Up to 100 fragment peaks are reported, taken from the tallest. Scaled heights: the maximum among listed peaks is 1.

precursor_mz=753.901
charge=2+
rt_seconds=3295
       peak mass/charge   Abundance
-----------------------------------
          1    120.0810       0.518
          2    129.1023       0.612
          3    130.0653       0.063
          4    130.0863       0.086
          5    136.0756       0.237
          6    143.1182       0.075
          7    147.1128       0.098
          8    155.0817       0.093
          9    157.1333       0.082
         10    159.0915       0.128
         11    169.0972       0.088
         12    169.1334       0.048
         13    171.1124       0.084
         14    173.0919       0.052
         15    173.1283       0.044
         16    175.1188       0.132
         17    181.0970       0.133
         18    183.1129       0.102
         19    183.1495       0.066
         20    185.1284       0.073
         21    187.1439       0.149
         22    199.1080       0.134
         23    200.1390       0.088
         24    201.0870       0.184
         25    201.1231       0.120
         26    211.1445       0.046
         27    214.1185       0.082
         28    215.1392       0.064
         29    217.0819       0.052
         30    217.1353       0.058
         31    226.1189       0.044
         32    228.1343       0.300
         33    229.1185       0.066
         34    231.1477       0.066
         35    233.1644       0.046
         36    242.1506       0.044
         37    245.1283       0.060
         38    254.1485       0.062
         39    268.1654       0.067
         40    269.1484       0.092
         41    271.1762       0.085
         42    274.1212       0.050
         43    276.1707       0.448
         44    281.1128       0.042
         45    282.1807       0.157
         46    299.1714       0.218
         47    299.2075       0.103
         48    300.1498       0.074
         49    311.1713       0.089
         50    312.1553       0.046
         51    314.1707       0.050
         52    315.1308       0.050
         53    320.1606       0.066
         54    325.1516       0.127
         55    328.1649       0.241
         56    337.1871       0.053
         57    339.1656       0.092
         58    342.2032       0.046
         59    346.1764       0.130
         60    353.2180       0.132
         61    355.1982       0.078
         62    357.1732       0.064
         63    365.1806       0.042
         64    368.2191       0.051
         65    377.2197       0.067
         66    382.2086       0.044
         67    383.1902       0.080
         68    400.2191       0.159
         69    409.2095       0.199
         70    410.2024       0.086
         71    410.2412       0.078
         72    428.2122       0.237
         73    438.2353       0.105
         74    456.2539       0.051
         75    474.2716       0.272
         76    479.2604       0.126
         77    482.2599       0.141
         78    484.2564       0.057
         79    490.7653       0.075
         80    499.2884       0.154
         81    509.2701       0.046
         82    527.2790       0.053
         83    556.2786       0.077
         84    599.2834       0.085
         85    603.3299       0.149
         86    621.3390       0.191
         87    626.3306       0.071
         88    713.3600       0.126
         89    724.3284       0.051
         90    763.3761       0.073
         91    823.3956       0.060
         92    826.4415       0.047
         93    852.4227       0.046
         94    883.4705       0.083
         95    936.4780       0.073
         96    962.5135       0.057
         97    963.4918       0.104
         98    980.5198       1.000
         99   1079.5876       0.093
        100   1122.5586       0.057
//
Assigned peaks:
- imm. F, 120.0810
- y1-H2O+, 129.1023
- y1-NH3+, 130.0863
- y1+, 147.1128
- a3+, 200.1390
- y2-NH3+, 201.1231
- b3+, 228.1343
- GLA internal, 242.1506
- VPG internal, 254.1485
- PGL internal, 268.1654
- a4+, 271.1762
- b4+, 299.1714
- LAE internal, 314.1707
- PGLS internal, 355.1982
- EVPG internal, 383.1902
- a5+, 400.2191
- b5-H2O+, 410.2024
- b5+, 428.2122
- y4+, 479.2604
- y9++, 490.7653
- a6+, 499.2884
- b6-H2O+, 509.2701
- b6+, 527.2790
- y5+, 626.3306
- y6+, 713.3600
- y7+, 826.4415
- y8+, 883.4705
- y9-H2O+, 962.5135
- y9-NH3+, 963.4918
- y9+, 980.5198
- y10+, 1079.5876
Likeliest peptide: GGLAEVPGLSFNFAK
Chance of being right: 0.99
Chemical formula: C70H107N17O20; Theoretical neutral mass: 1505.7878 Da; From protein: Peroxisomal multifunctional enzyme type 2 (Hsd17b4, P51660); Residues: 388-402; Taxon: Mus musculus; Peptide ends: one end was not made by the enzyme

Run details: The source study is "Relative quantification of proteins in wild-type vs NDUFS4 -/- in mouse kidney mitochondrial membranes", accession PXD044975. Species sampled: Mus musculus. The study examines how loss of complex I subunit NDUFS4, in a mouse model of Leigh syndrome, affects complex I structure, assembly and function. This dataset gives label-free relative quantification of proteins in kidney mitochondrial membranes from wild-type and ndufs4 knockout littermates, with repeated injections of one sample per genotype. The sample was digested using trypsin. Fragmentation was carried out by HCD, with Q Exactive HF as the instrument.